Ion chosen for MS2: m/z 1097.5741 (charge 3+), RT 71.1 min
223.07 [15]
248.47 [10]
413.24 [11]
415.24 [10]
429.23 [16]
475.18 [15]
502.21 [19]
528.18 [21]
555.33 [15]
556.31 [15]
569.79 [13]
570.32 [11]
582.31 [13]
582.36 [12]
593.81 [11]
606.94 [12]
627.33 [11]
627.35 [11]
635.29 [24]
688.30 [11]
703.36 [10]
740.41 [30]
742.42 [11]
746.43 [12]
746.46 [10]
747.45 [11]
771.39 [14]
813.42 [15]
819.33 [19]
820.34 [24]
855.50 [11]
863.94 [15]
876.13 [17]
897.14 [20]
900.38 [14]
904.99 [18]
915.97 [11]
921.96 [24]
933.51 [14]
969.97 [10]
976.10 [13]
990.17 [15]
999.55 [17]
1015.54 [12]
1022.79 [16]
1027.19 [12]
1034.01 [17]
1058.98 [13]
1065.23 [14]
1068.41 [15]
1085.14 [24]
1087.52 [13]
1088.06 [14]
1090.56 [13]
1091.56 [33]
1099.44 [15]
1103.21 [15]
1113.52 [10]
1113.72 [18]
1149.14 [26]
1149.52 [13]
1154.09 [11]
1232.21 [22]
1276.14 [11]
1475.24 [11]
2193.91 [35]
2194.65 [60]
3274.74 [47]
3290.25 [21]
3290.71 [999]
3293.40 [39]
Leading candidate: VILEDVAMLQIKPDQFTYTSDHFPTILR
Confidence: low, 60%
Other possibilities: nothing close
Identified fragments:
* 746.46 = y6
* 593.81 = y10(2+)
* 1154.09 = y19(2+)
* 1276.14 = y21(2+)
* 570.32 = b5
* 740.41 = b7
* 582.36 = y5-17
* 1091.56 = precursor-18(3+)
* 3290.71 = precursor

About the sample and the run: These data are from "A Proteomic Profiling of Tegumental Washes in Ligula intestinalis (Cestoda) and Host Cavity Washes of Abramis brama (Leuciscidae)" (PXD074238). Recorded for this sample: extract: PBS wash with protease inhibitors. Enzymatic digestion was performed using trypsin. Measurements were performed with timsTOF Pro as the instrument.